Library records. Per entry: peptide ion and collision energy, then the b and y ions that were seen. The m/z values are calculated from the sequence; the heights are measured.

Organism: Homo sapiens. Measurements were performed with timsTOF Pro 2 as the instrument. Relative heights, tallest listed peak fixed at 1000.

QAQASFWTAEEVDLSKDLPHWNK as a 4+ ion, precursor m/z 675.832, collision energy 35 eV
633.299=643 (b6+)
681.347=580 (y5+)
790.907=405 (y13++)
794.431=1000 (y6+)
855.428=667 (y14++)
890.947=810 (y15++)
941.471=754 (y16++)
1124.585=190 (y9+)
1463.644=333 (b13+)

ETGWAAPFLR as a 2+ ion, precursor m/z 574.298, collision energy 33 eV
288.119=248 (b3+)
474.198=197 (b4+)
532.324=795 (y4+)
603.361=281 (y5+)
674.398=1000 (y6+)
860.478=292 (y7+)
917.499=296 (y8+)
1018.547=102 (y9+)

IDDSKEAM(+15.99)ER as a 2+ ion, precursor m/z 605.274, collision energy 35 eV
304.162=342 (y2+)
344.145=1000 (b3+)
431.177=293 (b4+)
451.197=542 (y3+)
522.234=701 (y4+)
651.277=433 (y5+)
688.315=408 (b6+)
779.372=402 (y6+)
866.404=445 (y7+)
981.431=329 (y8+)
1035.430=305 (b9+)
1096.458=152 (y9+)

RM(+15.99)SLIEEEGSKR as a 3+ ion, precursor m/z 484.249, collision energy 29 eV
224.137=784 (y4++)
390.246=466 (y3+)
391.176=419 (b3+)
417.701=318 (y7++)
447.267=547 (y4+)
504.260=358 (b4+)
576.310=973 (y5+)
617.344=230 (b5+)
705.353=1000 (y6+)
746.387=493 (b6+)
834.395=412 (y7+)
875.429=432 (b7+)
947.479=412 (y8+)

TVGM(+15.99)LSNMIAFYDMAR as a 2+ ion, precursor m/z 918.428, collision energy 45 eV
246.156=428 (y2+)
258.145=1000 (b3+)
377.197=782 (y3+)
405.180=479 (b4+)
492.223=445 (y4+)
518.264=681 (b5+)
655.287=386 (y5+)
719.339=815 (b7+)
802.355=723 (y6+)
850.380=849 (b8+)
873.392=924 (y7+)
963.464=714 (b9+)
986.476=437 (y8+)
1034.501=84 (b10+)
1117.517=471 (y9+)
1231.560=487 (y10+)
1318.592=185 (y11+)
1431.676=588 (y12+)
1635.733=84 (y14+)

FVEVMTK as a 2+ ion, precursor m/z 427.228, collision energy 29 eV
248.160=639 (y2+)
379.201=722 (y3+)
478.269=254 (y4+)
607.312=1000 (y5+)
706.380=488 (y6+)

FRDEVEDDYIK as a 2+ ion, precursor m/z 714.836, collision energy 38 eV
260.197=907 (y2+)
423.260=1000 (y3+)
538.287=796 (y4+)
548.246=241 (b4+)
647.315=361 (b5+)
653.314=593 (y5+)
776.357=621 (b6+)
782.357=787 (y6+)
881.425=426 (y7+)
891.384=546 (b7+)
1006.411=861 (b8+)
1125.495=296 (y9+)
1169.475=343 (b9+)
1282.559=500 (b10+)

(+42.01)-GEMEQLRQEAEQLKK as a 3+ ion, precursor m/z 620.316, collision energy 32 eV
229.082=385 (b2+)
275.208=214 (y2+)
360.122=333 (b3+)
388.292=346 (y3+)
489.165=432 (b4+)
516.350=244 (y4+)
565.320=350 (y9++)
572.259=410 (b9++)
617.224=38 (b5+)
621.862=641 (y10++)
645.393=282 (y5+)
672.298=265 (b11++)
685.891=466 (y11++)
716.430=256 (y6+)
730.308=235 (b6+)
750.412=1000 (y12++)
815.933=496 (y13++)
845.473=141 (y7+)
880.454=316 (y14++)
886.409=359 (b7+)
973.531=158 (y8+)
1143.510=273 (b9+)

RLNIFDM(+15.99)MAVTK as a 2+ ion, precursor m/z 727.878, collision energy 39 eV
248.160=672 (y2+)
347.229=908 (y3+)
497.319=504 (b4+)
549.307=462 (y5+)
644.388=496 (b5+)
696.342=462 (y6+)
759.415=714 (b6+)
906.450=386 (b7+)
958.437=1000 (y8+)
1037.491=571 (b8+)
1108.528=496 (b9+)
1207.596=386 (b10+)
1308.644=445 (b11+)

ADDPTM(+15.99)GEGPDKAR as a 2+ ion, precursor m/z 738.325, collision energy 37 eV
302.098=542 (b3+)
374.251=822 (y3+)
643.352=661 (y6+)
647.234=432 (b6+)
704.256=483 (b7+)
772.395=712 (y7+)
829.416=1000 (y8+)
833.298=559 (b8+)

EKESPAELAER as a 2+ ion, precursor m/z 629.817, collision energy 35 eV
375.199=359 (y3+)
488.283=418 (y4+)
785.415=1000 (y7+)
872.447=386 (y8+)
955.473=261 (b9+)
1001.490=222 (y9+)
1084.516=314 (b10+)

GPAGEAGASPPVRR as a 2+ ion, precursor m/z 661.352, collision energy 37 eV
483.220=628 (b6+)
611.278=709 (b8+)
624.394=430 (y5+)
698.310=896 (b9+)
910.522=721 (y9+)
1096.586=721 (y11+)
1147.585=1000 (b13+)
1167.623=140 (y12+)